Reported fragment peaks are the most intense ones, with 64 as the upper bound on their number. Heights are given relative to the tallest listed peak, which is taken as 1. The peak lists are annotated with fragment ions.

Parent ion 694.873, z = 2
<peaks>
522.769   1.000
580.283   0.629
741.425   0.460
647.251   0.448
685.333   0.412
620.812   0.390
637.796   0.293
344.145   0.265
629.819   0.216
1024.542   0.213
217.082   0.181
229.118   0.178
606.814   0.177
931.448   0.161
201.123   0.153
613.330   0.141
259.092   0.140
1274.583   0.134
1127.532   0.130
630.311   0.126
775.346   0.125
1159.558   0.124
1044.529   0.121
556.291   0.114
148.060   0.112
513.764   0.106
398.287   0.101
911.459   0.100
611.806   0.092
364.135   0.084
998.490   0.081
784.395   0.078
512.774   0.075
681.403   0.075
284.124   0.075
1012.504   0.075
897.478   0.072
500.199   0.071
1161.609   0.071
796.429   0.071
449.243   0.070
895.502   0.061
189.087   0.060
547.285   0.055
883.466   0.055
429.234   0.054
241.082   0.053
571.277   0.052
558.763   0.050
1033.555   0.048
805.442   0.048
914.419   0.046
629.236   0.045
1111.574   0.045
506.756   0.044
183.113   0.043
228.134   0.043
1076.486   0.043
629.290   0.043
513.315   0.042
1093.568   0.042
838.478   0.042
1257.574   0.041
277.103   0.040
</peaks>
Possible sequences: unassigned
Measured neutral mass: 1387.731 Da

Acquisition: The sample was taken from Mus musculus. Sample conditions: strain: Min6; material: pancreatic beta cell line cells; treatment: anti-Flag pull-down; extract: Flag immunoprecipitation eluate. Proteolysis was carried out with trypsin. Mass spectrometer: Orbitrap Fusion Lumos. Fragmentation method: HCD.